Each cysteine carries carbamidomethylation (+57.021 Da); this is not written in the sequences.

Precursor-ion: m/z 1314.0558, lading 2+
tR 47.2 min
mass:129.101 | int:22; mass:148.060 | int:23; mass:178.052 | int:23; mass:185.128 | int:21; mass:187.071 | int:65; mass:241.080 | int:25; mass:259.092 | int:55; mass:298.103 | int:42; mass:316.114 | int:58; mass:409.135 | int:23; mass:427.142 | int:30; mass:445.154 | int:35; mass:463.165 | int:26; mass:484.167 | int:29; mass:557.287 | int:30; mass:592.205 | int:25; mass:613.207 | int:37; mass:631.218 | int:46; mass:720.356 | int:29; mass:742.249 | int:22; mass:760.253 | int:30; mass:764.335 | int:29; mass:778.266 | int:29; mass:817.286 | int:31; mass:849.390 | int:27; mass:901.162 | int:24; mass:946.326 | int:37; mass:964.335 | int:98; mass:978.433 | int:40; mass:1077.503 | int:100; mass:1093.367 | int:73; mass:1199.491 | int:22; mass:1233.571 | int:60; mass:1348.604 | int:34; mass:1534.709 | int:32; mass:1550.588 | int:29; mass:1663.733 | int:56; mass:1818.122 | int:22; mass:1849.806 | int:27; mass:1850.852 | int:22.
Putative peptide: ALEKDYEEVGVDSVEGEGEEEGEE
ID confidence: 99%
Mods: none
Error: +1.5 ppm
Intensity explained: 70%
Bonds covered: 14 of 23
Explained peaks:
mass:129.101 | int:22 | ann:?; mass:148.060 | int:23 | ann:y1; mass:178.052 | int:23 | ann:?; mass:185.128 | int:21 | ann:b2; mass:187.071 | int:65 | ann:internal EG; mass:241.080 | int:25 | ann:?; mass:259.092 | int:55 | ann:y2-H2O; mass:298.103 | int:42 | ann:?; mass:316.114 | int:58 | ann:y3-H2O; mass:409.135 | int:23 | ann:?; mass:427.142 | int:30 | ann:?; mass:445.154 | int:35 | ann:y4-H2O; mass:463.165 | int:26 | ann:y4; mass:484.167 | int:29 | ann:?; mass:557.287 | int:30 | ann:b5; mass:592.205 | int:25 | ann:y5; mass:613.207 | int:37 | ann:?; mass:631.218 | int:46 | ann:?; mass:720.356 | int:29 | ann:b6; mass:742.249 | int:22 | ann:?; mass:760.253 | int:30 | ann:y7-H2O; mass:764.335 | int:29 | ann:?; mass:778.266 | int:29 | ann:y7; mass:817.286 | int:31 | ann:?; mass:849.390 | int:27 | ann:b7; mass:901.162 | int:24 | ann:?; mass:946.326 | int:37 | ann:y9-H2O; mass:964.335 | int:98 | ann:y9; mass:978.433 | int:40 | ann:b8; mass:1077.503 | int:100 | ann:b9; mass:1093.367 | int:73 | ann:y10; mass:1199.491 | int:22 | ann:?; mass:1233.571 | int:60 | ann:b11; mass:1348.604 | int:34 | ann:b12; mass:1534.709 | int:32 | ann:b14; mass:1550.588 | int:29 | ann:y15; mass:1663.733 | int:56 | ann:b15; mass:1818.122 | int:22 | ann:?; mass:1849.806 | int:27 | ann:b17; mass:1850.852 | int:22 | ann:?.

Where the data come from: Organisms in this study: Homo sapiens and Mus musculus. Proteolytic digestion was not part of the sample preparation. The mass spectrometer was Q Exactive.